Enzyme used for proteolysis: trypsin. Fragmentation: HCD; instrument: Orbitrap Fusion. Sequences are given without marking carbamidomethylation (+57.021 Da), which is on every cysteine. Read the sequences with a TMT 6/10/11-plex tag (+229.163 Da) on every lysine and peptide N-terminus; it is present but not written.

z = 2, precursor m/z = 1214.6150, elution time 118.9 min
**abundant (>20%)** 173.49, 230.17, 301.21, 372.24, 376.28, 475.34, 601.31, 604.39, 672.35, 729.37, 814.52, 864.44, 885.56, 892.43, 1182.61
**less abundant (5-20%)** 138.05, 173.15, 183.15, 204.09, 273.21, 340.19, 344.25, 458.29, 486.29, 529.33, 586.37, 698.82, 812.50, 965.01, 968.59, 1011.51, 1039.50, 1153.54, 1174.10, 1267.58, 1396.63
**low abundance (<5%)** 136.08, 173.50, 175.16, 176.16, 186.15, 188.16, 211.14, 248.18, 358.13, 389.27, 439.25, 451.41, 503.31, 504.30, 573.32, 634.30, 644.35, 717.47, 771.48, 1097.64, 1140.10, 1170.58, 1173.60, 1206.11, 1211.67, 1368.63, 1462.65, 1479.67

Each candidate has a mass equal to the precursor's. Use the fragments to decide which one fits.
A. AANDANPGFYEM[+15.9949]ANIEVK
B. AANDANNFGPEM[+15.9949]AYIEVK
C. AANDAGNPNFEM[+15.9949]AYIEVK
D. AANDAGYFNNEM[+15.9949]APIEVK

Answer: D
Ion matches (b and y): 9 for A, 9 for B, 10 for C and 17 for D.

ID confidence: very strong
Fragment ions: 601.31 [b4], 814.52 [y5], 376.28 [y1], 230.17 [intact tag], 1182.61 [prec-64^2], 475.34 [y2], 604.39 [y3], 729.37 [b6], 892.43 [b7], 864.44 [a7], 301.21 [b1], 885.56 [y6], 672.35 [b5], 372.24 [b2], 273.21 [a1], 486.29 [b3], 1039.50 [b8], 968.59 [y7-64], 1153.54 [b9], 344.25 [a2], 340.19 [int(PIE)], 183.15 [int(PI-28)], 586.37 [y3-18], 1396.63 [b11], 1011.51 [a8], 1267.58 [b10], 458.29 [a3], 439.25 [int(PIEV)], 211.14 [int(PI)], 1368.63 [a11], 1211.67 [y9-64], 717.47 [y4], 358.13 [int(NNE)], 573.32 [a4], 1097.64 [y8-64], 644.35 [a5], 1479.67 [b12-64], 1206.11 [prec-17^2], 136.08 [imm(Y)]